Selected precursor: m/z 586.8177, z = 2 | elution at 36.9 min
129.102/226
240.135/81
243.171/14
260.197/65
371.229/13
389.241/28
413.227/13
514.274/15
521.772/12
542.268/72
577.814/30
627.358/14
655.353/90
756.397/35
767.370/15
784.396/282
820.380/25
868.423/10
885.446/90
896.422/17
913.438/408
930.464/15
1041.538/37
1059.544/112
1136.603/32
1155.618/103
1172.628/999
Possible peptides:
1) RQQEIEEKL, 98%
Formula: C49H85N15O18 | Monoisotopic mass: 1171.6197 Da | Mass error: +1.0 ppm | Matched intensity: 78% | Source protein: Arginine and glutamate-rich protein 1 (ARGLU1, Q9NWB6) | Protein positions: 117-125 | Protein's organism: Homo sapiens | Measured neutral mass: 1171.621 Da | Residues whose order the peaks leave open: R1-Q3
Annotation:
260.197,y2
389.241,y3
413.227,b3
542.268,b4
655.353,b5
784.396,b6
913.438,b7
1041.538,b8
243.171,y2-NH3
371.229,y3-H2O
767.370,b6-NH3
514.274,a4
627.358,a5
756.397,a6
885.446,a7
577.814,p-H2O^2+
1172.628,p

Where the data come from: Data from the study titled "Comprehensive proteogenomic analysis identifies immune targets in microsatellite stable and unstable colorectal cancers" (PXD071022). This one is from Homo sapiens. The sample: material: primary tumor tissue (colon); clinical group: mucinous adenocarcinoma; extract: HLA class I peptides (W6/32 immunoprecipitation). No protease digestion was performed before the peptides were measured. Instrument | Orbitrap Ascend.